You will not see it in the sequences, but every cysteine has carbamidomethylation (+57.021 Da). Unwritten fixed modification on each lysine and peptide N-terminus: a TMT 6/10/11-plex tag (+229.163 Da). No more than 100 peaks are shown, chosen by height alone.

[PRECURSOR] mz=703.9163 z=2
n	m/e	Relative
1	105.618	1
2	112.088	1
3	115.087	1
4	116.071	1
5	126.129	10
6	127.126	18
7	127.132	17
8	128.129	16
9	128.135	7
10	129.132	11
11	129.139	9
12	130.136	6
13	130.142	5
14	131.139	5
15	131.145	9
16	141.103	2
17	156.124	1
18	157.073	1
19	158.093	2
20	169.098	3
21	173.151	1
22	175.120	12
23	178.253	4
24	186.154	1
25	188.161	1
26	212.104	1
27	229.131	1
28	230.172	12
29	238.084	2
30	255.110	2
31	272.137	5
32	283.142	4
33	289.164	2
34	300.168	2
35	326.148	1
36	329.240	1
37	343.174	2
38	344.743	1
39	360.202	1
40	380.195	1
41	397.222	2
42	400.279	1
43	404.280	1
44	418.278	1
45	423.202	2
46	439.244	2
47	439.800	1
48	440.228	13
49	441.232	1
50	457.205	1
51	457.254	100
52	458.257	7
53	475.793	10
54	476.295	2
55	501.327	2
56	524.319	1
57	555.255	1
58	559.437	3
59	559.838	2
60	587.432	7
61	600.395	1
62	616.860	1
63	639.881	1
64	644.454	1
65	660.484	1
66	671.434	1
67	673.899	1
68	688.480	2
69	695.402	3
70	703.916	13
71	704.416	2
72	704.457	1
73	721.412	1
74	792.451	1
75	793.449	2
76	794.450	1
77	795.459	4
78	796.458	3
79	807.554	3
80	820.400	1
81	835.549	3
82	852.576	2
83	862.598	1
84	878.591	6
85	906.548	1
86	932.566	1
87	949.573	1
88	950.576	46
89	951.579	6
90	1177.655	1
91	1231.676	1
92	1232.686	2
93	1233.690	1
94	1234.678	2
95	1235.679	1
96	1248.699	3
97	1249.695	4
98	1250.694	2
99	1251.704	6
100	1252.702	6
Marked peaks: 112.088 immonium R-NH3; 126.129 reporter ion; 127.126 reporter ion; 127.132 reporter ion; 128.129 reporter ion; 128.135 reporter ion; 129.132 reporter ion; 129.139 reporter ion; 130.136 reporter ion; 130.142 reporter ion; 131.139 reporter ion; 131.145 reporter ion; 141.103 internal-PA-CO; 158.093 y1-NH3; 169.098 internal-PA; 175.120 y1; 229.131 y4^2; 230.172 cleaved tag; 272.137 y2-NH3; 283.142 internal-PAN; 289.164 y2; 343.174 y3-NH3; 360.202 y3; 439.244 y4-H2O; 440.228 y4-NH3; 441.232 y4-NH3 13C; 457.254 y4; 458.257 y4 13C; 475.793 b4^2; 476.295 b4^2 13C; 524.319 b5^2; 555.255 y5-NH3; 559.437 a1; 559.838 b6^2; 587.432 b1; 616.860 b7^2; 660.484 a2; 688.480 b2; 695.402 parent-NH3^2; 703.916 parent^2; 704.416 parent^2 13C; 807.554 a3; 820.400 y7; 835.549 b3; 932.566 b4-H2O; 950.576 b4; 951.579 b4 13C
Peptide candidates:
1. KTFDPANR (0.99)
PTMs: only the fixed ones
Formula: C57[13C]8H105N15[15N]2O17
Monoisotopic mass: 1405.8083 Da
Precursor mass error: +6.9 ppm
Explained intensity: 81%
Bonds covered: 7 of 7
From protein: D-lactate dehydrogenase (Cytochrome) (Dhaf_4382, B8FVI5)
Position in protein: 443-450
Protein's organism: Desulfitobacterium hafniense
Neutral mass: 1405.818 Da

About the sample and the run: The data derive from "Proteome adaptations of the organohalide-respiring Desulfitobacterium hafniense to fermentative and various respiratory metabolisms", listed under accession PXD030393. The sample was obtained from Desulfitobacterium hafniense DCB-2. Sample details: strain: DCB-2; material: cells; extract: OFF-Gel peptide fraction; fraction: 12. Protease used: trypsin. Which instrument and fragmentation? Orbitrap Fusion Lumos and HCD.